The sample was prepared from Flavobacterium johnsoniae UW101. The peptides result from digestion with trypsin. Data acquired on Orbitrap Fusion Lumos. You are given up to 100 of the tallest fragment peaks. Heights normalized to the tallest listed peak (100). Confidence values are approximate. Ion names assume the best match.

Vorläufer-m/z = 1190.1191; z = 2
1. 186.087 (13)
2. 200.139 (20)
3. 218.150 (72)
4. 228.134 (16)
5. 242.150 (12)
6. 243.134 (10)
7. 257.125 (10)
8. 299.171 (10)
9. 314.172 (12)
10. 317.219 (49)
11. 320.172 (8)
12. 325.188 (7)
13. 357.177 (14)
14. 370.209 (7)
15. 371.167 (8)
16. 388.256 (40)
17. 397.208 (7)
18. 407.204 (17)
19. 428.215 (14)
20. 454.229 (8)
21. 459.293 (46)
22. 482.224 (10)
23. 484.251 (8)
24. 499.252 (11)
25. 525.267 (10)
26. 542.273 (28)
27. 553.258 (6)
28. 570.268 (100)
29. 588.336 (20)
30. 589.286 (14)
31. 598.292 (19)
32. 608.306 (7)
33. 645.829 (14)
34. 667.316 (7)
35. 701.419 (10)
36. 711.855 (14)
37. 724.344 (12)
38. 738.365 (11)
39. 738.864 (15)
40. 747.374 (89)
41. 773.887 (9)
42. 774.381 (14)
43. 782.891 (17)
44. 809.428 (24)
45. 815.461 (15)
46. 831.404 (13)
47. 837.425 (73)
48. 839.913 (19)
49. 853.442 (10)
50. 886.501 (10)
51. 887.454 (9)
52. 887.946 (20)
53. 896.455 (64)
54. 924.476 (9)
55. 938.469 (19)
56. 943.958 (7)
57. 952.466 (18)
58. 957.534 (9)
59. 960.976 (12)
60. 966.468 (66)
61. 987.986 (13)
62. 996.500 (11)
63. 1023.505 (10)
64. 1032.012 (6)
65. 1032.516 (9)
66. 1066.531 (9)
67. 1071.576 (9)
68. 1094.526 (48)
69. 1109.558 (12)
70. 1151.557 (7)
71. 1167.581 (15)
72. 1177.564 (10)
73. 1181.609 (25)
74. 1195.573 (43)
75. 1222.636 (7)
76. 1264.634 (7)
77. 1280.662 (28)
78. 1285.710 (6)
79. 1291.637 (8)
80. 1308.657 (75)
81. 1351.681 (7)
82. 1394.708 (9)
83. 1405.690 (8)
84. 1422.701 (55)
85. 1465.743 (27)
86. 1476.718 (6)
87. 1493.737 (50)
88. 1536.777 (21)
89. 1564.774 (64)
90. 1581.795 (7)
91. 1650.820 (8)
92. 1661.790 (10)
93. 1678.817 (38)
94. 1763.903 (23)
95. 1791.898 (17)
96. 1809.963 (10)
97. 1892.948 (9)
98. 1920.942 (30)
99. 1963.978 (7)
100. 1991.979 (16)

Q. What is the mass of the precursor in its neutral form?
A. Applying (m/z − 1.00728) × 2 yields 2378.224 Da.

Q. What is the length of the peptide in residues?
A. Length: 22 residues.

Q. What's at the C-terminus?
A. Lysine, symbol K.

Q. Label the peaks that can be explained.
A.
| m/z | ion |
|---|---|
| 186.087 | internal NA |
| 200.139 | y2-H2O |
| 218.150 | y2 |
| 228.134 | internal LN |
| 242.150 | internal AAV |
| 243.134 | internal IE |
| 257.125 | internal NAA |
| 299.171 | internal LNA |
| 314.172 | internal LEA |
| 317.219 | y3 |
| 320.172 | b2 |
| 357.177 | internal NLE |
| 370.209 | internal LNAA |
| 371.167 | internal NAAN |
| 388.256 | y4 |
| 397.208 | internal PGIE |
| 407.204 | b3 |
| 428.215 | internal GIEQ |
| 459.293 | y5 |
| 525.267 | internal PGIEQ |
| 542.273 | a4 |
| 570.268 | b4 |
| 588.336 | y6 |
| 645.829 | b11-H2O²⁺ |
| 667.316 | b5 |
| 701.419 | y7 |
| 711.855 | b12²⁺ |
| 724.344 | b6 |
| 738.365 | b13-H2O²⁺ |
| 738.864 | b13-NH3²⁺ |
| 747.374 | b13²⁺ |
| 773.887 | b14-H2O²⁺ |
| 774.381 | b14-NH3²⁺ |
| 782.891 | b14²⁺ |
| 809.428 | a7 |
| 815.461 | y8 |
| 831.404 | b15-NH3²⁺ |
| 837.425 | b7 |
| 839.913 | b15²⁺ |
| 886.501 | y9 |
| 887.454 | b16-H2O²⁺ |
| 887.946 | b16-NH3²⁺ |
| 896.455 | b16²⁺ |
| 938.469 | a8 |
| 952.466 | b17-NH3²⁺ |
| 957.534 | y10 |
| 960.976 | b17²⁺ |
| 966.468 | b8 |
| 987.986 | b18-NH3²⁺ |
| 996.500 | b18²⁺ |
| 1023.505 | b19-NH3²⁺ |
| 1032.012 | b19²⁺ |
| 1032.516 | b19²⁺ 13C |
| 1066.531 | a9 |
| 1071.576 | y11 |
| 1094.526 | b9 |
| 1167.581 | a10 |
| 1177.564 | b10-H2O |
| 1181.609 | prec-NH3²⁺ |
| 1195.573 | b10 |
| 1280.662 | a11 |
| 1285.710 | y13 |
| 1291.637 | b11-NH3 |
| 1308.657 | b11 |
| 1394.708 | a12 |
| 1422.701 | b12 |
| 1465.743 | a13 |
| 1476.718 | b13-NH3 |
| 1493.737 | b13 |
| 1536.777 | a14 |
| 1564.774 | b14 |
| 1650.820 | a15 |
| 1661.790 | b15-NH3 |
| 1678.817 | b15 |
| 1763.903 | a16 |
| 1791.898 | b16 |
| 1809.963 | y18 |
| 1892.948 | a17 |
| 1920.942 | b17 |
| 1963.978 | a18 |
| 1991.979 | b18 |

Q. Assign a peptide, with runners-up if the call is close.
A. RYSYPGIEQTLNAANLEAAVAK, near certain, 99%

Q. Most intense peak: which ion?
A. It is b4 at m/z 570.268: the first 4 residues (RYSY), charge 1+.